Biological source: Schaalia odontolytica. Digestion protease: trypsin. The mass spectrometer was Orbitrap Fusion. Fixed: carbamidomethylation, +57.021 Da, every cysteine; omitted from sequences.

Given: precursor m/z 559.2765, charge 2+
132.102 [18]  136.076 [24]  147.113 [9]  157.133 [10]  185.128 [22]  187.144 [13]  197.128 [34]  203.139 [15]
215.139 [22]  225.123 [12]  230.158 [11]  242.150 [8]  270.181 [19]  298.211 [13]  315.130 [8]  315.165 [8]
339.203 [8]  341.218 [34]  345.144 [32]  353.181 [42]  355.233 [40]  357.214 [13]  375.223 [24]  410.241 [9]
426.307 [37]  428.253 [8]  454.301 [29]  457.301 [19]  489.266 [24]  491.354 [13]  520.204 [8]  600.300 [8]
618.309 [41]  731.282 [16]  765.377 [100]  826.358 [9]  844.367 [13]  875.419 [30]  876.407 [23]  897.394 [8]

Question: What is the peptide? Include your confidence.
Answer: [Gln->pyro-Glu]-QIQFENEVK - 90%

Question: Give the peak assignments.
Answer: 147.113 y_1, 197.128 a_2, 225.123 b_2, 242.150 int(IQ), 353.181 b_3, 357.214 y_3-H2O, 375.223 y_3, 489.266 y_4, 520.204 int(FENE), 600.300 y_5-H2O, 618.309 y_5, 765.377 y_6, 875.419 y_7-H2O, 876.407 y_7-NH3

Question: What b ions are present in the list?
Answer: b2 and b3.

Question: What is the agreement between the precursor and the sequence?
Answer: The calculated m/z is 559.2798, so the error is -6.0 ppm.

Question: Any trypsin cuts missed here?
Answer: It has none.